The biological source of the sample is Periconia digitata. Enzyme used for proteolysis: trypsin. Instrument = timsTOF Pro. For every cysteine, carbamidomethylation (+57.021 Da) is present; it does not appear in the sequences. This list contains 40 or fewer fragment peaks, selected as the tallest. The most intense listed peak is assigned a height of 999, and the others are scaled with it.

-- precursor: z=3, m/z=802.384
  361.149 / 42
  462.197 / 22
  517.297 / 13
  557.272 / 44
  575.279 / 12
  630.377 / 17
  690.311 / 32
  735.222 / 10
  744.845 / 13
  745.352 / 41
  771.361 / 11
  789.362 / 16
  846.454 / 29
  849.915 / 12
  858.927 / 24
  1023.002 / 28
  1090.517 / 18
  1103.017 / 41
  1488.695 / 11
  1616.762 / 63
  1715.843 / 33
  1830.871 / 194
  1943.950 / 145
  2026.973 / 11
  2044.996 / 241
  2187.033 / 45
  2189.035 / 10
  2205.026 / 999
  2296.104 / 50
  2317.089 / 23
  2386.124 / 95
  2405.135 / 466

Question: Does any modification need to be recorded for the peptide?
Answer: No.

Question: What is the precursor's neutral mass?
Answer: 2404.130 Da, where the mass equals 3 times (m/z − 1.00728).

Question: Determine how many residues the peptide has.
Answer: A total of 20 residues.

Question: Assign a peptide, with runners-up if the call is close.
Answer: SICTLDVKPWDDETDLEQLK
Posterior probability: 99%

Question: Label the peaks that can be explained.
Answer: 361.149: b3 | 462.197: b4 | 517.297: y4 | 557.272: b5-H2O | 575.279: b5 | 630.377: y5 | 690.311: b6 | 744.845: y12++ | 771.361: b7-H2O | 846.454: y7 | 849.915: y14-NH3++ | 1023.002: y17++ | 1090.517: y9 | 1103.017: y18++ | 1488.695: y12 | 1616.762: y13 | 1715.843: y14 | 1830.871: y15 | 1943.950: y16 | 2026.973: y17-H2O | 2044.996: y17 | 2187.033: y18-H2O | 2205.026: y18 | 2405.135: p

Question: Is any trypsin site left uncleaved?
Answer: Missed cleavages: none.

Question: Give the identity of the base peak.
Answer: For m/z 2205.026, the assignment is y18: the last 18 residues (CTLDVKPWDDETDLEQLK), charge 1+.

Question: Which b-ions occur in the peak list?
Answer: b3, b4, b5 and b6.